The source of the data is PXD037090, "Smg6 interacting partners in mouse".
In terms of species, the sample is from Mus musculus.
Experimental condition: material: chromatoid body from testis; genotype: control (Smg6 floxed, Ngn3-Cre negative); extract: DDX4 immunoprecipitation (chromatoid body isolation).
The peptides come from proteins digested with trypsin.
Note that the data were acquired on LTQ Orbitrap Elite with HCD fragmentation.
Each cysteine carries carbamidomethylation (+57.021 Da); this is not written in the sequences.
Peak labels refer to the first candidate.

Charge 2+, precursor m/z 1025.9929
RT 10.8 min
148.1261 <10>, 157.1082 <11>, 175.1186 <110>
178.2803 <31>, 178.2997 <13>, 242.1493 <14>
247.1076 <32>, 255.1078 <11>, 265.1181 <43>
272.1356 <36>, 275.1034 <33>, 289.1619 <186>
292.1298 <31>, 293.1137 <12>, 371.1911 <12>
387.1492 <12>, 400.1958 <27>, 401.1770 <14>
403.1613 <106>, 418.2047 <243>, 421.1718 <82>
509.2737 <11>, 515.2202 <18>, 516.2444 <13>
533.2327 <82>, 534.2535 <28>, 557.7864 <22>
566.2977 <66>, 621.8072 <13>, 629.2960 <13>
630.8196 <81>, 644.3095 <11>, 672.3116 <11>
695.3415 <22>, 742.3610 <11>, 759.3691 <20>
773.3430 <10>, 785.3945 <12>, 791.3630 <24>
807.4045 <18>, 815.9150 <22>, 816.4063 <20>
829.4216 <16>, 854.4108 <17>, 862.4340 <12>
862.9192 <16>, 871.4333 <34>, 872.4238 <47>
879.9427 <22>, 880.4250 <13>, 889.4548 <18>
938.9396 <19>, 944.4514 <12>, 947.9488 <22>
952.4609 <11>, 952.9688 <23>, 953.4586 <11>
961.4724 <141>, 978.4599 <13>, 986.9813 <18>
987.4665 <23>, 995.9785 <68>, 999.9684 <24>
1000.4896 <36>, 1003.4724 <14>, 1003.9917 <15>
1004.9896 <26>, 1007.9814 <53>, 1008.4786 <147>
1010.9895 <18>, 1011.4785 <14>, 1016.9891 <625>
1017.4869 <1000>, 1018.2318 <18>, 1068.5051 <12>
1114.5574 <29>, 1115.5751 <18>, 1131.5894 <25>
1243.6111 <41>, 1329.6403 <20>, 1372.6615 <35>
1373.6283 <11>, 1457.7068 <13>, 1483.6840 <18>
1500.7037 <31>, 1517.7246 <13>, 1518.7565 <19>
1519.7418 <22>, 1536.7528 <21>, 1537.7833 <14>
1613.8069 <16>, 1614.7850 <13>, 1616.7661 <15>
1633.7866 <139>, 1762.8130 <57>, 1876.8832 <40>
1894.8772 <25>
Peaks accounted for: 157.1082 y1-H2O, 175.1186 y1, 242.1493 internal QL, 265.1181 a2, 272.1356 y2-NH3, 275.1034 b2-H2O, 289.1619 y2, 292.1298 internal YQ, 293.1137 b2, 371.1911 internal LQE, 387.1492 internal QEE, 400.1958 y3-H2O, 401.1770 y3-NH3, 403.1613 b3-H2O, 418.2047 y3, 421.1718 b3, 509.2737 y8 2+, 515.2202 y4-H2O, 516.2444 b4-H2O, 533.2327 y4, 534.2535 b4, 557.7864 y9-NH3 2+, 566.2977 y9 2+, 630.8196 y10 2+, 644.3095 b5-H2O, 672.3116 y5-NH3, 695.3415 y11 2+, 759.3691 y12 2+, 773.3430 b6-H2O, 785.3945 y6-NH3, 791.3630 b6, 807.4045 y13-NH3 2+, 815.9150 y13 2+, 871.4333 y7-H2O, 872.4238 y7-NH3, 879.9427 y14 2+, 889.4548 y7, 938.9396 b15 2+, 952.4609 y15-H2O 2+, 952.9688 y15-NH3 2+, 961.4724 y15 2+, 1016.9891 parent-H2O 2+, 1017.4869 parent-NH3 2+, 1114.5574 y9-NH3, 1131.5894 y9, 1243.6111 y10-NH3, 1500.7037 y12-NH3, 1517.7246 y12, 1518.7565 b12, 1616.7661 b13-NH3, 1633.7866 b13, 1762.8130 b14, 1876.8832 b15
Top candidate: EYQLQEENKSLRDENR - very high
Modified residues: none
Chemical formula: C84H135N27O33
Monoisotopic mass: 2049.9716 Da
Precursor mass error: -0.2 ppm
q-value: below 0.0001
Protein: Protein chibby homolog 2 (Cby2, Q32MG2)
Location: 164-179
Taxon: Mus musculus
Measured neutral mass: 2049.971 Da